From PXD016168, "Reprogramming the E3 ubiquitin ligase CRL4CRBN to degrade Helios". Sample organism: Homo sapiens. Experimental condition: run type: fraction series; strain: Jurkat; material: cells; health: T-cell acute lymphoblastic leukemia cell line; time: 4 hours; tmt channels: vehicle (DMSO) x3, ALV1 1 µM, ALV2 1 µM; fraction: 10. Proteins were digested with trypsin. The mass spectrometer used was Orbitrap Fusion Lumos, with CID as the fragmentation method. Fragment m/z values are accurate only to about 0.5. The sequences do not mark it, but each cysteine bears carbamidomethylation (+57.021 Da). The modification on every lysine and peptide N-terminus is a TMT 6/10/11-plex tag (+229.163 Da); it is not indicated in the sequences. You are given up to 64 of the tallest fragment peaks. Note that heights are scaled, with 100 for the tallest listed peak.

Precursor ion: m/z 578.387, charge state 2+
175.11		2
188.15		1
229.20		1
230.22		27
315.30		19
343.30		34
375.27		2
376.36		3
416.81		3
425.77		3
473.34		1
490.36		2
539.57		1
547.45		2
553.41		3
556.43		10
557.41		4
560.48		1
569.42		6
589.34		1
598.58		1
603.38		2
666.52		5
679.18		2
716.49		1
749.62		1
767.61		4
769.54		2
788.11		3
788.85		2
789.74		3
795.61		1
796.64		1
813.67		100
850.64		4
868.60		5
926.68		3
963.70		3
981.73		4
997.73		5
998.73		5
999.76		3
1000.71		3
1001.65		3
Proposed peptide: IPLLTTIR (confident, 99%)
Molecular formula: C51[13C]4H99N12[15N]O13
Cleavages seen: 6 of 7
Organism: Homo sapiens
Peak annotations: 175.11 [y1] | 813.67 [y7] | 343.30 [b1] | 553.41 [b3] | 666.52 [b4] | 767.61 [b5] | 868.60 [b6] | 981.73 [b7] | 850.64 [b6-H2O] | 963.70 [b7-H2O] | 315.30 [a1] | 569.42 [p-H2O++]